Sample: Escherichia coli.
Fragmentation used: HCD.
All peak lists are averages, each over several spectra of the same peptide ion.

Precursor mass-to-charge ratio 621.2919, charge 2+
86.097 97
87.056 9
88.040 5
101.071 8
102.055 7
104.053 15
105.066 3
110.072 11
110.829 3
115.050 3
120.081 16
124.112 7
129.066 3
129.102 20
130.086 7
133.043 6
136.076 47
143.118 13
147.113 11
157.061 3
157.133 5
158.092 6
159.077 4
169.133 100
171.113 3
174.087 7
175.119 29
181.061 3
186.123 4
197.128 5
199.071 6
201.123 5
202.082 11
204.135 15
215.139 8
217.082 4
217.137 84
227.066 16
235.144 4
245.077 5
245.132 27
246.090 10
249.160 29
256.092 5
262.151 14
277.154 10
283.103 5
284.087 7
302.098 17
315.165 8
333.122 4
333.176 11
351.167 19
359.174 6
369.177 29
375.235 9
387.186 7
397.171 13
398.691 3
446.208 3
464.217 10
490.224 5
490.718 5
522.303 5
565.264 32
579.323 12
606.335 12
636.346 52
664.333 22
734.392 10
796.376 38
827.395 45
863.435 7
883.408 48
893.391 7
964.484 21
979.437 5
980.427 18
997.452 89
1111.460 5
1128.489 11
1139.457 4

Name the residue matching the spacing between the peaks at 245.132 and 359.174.
The observed gap, 114.042, agrees with the residue mass of asparagine (N), 114.043.

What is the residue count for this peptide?
Number of residues: 11.

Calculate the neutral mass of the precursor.
Evaluating 2 × (m/z − 1.00728) gives 1240.569 Da.

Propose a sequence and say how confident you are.
#1 LMNSC[+57.0215]GGFLSR (prob. 0.99)

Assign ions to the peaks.
86.097 -> imm L/I, 87.056 -> imm N, 104.053 -> imm M, 115.050 -> int(GG), 120.081 -> imm F, 133.043 -> imm C(cam), 158.092 -> y1-NH3, 174.087 -> int(NS-CO), 175.119 -> y1, 201.123 -> int(LS), 202.082 -> int(NS), 217.137 -> a2, 245.132 -> b2, 246.090 -> int(MN), 262.151 -> y2, 333.122 -> int(MNS), 359.174 -> b3, 375.235 -> y3, 398.691 -> y7++, 446.208 -> b4, 490.224 -> y9-H2O++, 490.718 -> y9-NH3++, 522.303 -> y4, 579.323 -> y5, 636.346 -> y6, 796.376 -> y7, 883.408 -> y8, 979.437 -> y9-H2O, 980.427 -> b9, 997.452 -> y9, 1111.460 -> y10-NH3, 1128.489 -> y10

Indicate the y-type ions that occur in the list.
y1, y2, y3, y4, y5, y6, y7, y8, y9 and y10.

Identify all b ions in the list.
b2, b3, b4 and b9.

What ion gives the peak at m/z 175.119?
That peak, m/z 175.119, is y1: the last residue (R), charge 1+.

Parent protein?
Probable dimethyl sulfoxide reductase chain YnfF (ynfF, P77783), residues 180 to 190.